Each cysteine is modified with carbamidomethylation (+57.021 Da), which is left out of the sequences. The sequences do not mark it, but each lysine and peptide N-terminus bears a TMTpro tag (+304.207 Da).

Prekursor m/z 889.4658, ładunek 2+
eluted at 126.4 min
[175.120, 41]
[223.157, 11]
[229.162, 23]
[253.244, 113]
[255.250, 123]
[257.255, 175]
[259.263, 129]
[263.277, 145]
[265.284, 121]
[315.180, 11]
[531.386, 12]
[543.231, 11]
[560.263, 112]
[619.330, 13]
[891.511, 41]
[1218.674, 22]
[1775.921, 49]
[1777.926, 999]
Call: LLCEGLLDPQCR - very likely, 90%
Modified residues: only the fixed ones | Formula: C69[13C]7H129N19[15N]2O23S2 | Mass error: -0.9 ppm | Explained intensity: 56% | Backbone bonds with an ion: 3 of 11 | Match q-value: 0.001 | Source protein: Ribonuclease inhibitor (Rnh1, A0A061IDQ0) | Organism: Cricetulus griseus | Order not shown by the fragments: L1-L2, C3-D8, P9-C11
Peak labels:
p	1777.926
y4	560.263
y1	175.120
b8	1218.674
b2	531.386
y4-NH3	543.231

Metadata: The sample originates from Cricetulus griseus. Sample details: run type: fraction series; strain: CHO-K1 GS; material: cells; extract: tryptic peptides, high pH reversed-phase fraction; fraction: fraction 2. Proteolytic enzyme: trypsin. The instrument used was timsTOF Pro.